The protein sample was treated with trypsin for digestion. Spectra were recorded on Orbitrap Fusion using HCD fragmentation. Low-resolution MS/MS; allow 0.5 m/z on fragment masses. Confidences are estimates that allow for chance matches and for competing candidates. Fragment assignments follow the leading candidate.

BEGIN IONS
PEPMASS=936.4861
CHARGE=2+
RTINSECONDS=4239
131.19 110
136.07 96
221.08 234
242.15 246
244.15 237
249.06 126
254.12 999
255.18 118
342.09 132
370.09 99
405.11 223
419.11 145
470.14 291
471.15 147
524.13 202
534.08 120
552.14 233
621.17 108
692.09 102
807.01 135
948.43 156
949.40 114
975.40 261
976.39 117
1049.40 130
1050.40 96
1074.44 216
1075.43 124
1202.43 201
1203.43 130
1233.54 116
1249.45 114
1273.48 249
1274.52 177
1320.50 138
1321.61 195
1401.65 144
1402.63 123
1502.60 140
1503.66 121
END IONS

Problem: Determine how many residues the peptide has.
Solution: Its length is 16 residues.

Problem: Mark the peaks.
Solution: y3+ +IMR at 419.11 | y4+ +D at 534.08 | y8+ at 975.40 | y9+ +V at 1074.44 | y10+ +Q at 1202.43 | y11+ +A at 1273.48 | y12+ +Q at 1401.65 | y13+ +T at 1502.60 | b2+ +LQ at 242.15 | b3+ +Q at 370.09 | b4+ +T at 471.15 | y14-H2O++ at 807.01 | b12-H2O+ at 1320.50 | b12-NH3+ at 1321.61 | a3+ at 342.09 | y8+ isotope at 976.39 | y9+ isotope at 1075.43 | y10+ isotope at 1203.43 | y11+ isotope at 1274.52 | y12+ isotope at 1402.63 | y13+ isotope at 1503.66

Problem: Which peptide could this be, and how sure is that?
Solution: {"LQQTQAQVNEVVDIMR": 0.99}

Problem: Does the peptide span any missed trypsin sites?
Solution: No, none.